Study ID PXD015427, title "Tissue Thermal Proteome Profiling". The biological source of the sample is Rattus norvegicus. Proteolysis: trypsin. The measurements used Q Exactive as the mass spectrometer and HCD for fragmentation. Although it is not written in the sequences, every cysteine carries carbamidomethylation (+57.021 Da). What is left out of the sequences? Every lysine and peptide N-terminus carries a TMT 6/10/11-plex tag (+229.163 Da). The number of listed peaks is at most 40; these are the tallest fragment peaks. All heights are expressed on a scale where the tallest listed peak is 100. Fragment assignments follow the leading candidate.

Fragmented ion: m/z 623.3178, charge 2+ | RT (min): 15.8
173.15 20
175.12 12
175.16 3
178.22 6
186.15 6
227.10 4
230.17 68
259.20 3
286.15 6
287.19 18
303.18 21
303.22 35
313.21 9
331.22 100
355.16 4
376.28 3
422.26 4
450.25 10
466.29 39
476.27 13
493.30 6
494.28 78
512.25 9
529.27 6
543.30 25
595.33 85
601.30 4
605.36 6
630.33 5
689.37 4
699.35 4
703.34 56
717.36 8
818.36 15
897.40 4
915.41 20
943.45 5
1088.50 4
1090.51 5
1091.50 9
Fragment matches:
mz,ion
175.12,y1
303.18,y2
529.27,y4
703.34,y6
818.36,y7
915.41,y8
331.22,b1
543.30,b3
630.33,b4
717.36,b5
943.45,b7
286.15,y2-NH3
512.25,y4-NH3
897.40,y8-H2O
699.35,b5-H2O
303.22,a1
689.37,a5
227.10,int. PE
355.16,int. PEQ
230.17,tag ion
Candidate peptides:
1) TPN(deam)SSPEQR | 0.99
Calculated monoisotopic mass: 1244.6200 Da
Mass error: +0.9 ppm
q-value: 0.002
Residues whose order the peaks leave open: P6-E7